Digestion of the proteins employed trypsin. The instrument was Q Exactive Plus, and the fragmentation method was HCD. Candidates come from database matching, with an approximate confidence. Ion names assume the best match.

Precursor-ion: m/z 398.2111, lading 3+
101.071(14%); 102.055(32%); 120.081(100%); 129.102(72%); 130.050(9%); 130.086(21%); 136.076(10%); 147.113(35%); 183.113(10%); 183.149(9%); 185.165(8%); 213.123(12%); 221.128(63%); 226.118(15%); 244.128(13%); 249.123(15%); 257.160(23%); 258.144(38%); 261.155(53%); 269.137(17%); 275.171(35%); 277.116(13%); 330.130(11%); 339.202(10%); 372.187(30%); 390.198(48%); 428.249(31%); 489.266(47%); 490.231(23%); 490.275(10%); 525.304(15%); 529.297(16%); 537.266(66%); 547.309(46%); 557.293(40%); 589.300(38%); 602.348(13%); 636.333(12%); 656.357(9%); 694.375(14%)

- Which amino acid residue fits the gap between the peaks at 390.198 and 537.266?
  Difference 147.068, in line with phenylalanine (F) (residue mass 147.068).

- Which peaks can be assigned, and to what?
  120.08	imm F
129.10	y1-18
537.27	y4
261.16	y2
390.20	y3
557.29	b5
147.11	y1
102.06	imm E
428.25	b4
372.19	y3-18
130.09	y1-17
269.14	y4^2+
529.30	a5
249.12	internal FE-28
277.12	internal FE
244.13	y2-17
636.33	y5
330.13	internal EAE
339.20	b3-18
656.36	b6

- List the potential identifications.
  KVEAEVFENK
Estimated confidence: 0.99
Competing matches: none
Likely co-fragmented peptide: KM(ox)VDVLVDQK, charge 3, m/z 397.55; its peaks: y2 275.17, y4 489.27, b4 490.23, b5 589.30, y5 602.35